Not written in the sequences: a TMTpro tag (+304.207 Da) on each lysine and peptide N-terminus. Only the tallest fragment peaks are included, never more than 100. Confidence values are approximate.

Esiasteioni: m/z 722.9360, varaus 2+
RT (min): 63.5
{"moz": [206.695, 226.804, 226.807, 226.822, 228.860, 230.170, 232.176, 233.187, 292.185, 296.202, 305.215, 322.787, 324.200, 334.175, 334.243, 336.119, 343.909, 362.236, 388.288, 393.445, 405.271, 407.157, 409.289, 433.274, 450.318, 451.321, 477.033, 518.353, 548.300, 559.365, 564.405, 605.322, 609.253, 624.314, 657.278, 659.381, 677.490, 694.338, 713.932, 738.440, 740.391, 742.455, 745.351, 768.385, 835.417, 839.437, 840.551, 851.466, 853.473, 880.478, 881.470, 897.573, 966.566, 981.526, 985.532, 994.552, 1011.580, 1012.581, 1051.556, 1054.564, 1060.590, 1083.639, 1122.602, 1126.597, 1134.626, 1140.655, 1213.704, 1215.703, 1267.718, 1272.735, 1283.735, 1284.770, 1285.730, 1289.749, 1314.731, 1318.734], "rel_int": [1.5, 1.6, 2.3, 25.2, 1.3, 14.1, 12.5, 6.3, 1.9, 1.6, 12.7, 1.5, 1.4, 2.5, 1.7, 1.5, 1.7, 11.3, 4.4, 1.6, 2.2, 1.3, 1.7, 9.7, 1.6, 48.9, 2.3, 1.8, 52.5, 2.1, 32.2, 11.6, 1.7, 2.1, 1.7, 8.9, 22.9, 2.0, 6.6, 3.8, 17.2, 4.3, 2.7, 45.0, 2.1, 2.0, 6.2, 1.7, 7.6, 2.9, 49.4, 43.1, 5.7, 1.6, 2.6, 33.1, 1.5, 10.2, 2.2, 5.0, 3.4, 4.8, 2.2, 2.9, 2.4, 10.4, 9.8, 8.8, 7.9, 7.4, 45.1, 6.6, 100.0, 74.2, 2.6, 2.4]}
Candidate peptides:
* GADGYLLK 0.99
Precursor mass error: -0.6 ppm | Matched intensity: 49% | Cleavages seen: 7 of 7 | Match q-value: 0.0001 | Order taken from the database: none
Assigned peaks: 451.321 -> y1, 564.405 -> y2, 677.490 -> y3, 840.551 -> y4, 897.573 -> y5, 1083.639 -> y7, 362.236 -> b1, 433.274 -> b2, 548.300 -> b3, 605.322 -> b4, 768.385 -> b5, 881.470 -> b6, 994.552 -> b7, 334.243 -> a1, 740.391 -> a5, 853.473 -> a6, 713.932 -> prec-H2O^2, 334.175 -> int. GYL, 336.119 -> int. DGY, 407.157 -> int. ADGY, 305.215 -> intact tag

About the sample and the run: Digestion was done with trypsin. Spectrometer: Orbitrap Fusion Lumos.